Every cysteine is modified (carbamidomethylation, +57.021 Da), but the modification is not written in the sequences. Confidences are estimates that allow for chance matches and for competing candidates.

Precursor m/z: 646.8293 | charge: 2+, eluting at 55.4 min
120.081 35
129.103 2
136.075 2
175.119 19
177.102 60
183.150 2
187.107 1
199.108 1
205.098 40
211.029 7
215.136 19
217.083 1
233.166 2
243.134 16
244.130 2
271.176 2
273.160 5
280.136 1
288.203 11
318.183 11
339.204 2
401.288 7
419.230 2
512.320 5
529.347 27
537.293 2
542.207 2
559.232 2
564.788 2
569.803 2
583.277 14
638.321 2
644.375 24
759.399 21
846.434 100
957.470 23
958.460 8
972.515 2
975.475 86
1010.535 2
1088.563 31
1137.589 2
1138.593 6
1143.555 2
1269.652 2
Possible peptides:
* GFLESDDQLLR (confidence 0.99)
Calculated mass: 1291.6408 Da; Precursor mass error: +2.5 ppm; Share of listed intensity explained: 85%; Measured neutral mass: 1291.644 Da; Order not shown by the fragments: G1-F2
Ions assigned: 120.081 [Imm-F] | 175.119 [y1] | 177.102 [a2] | 205.098 [b2] | 217.083 [ES internal] | 243.134 [LE internal] | 271.176 [y2-NH3] | 288.203 [y2] | 318.183 [b3] | 401.288 [y3] | 512.320 [y4-NH3] | 529.347 [y4] | 638.321 [prec-NH3++] | 644.375 [y5] | 759.399 [y6] | 846.434 [y7] | 957.470 [y8-H2O] | 975.475 [y8] | 1088.563 [y9]

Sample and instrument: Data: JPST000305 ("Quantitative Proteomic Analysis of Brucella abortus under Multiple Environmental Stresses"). Sample species: Brucella abortus. Sample details: strain: 104-M; material: cells. Digestion protease: trypsin. Data acquired on Q Exactive.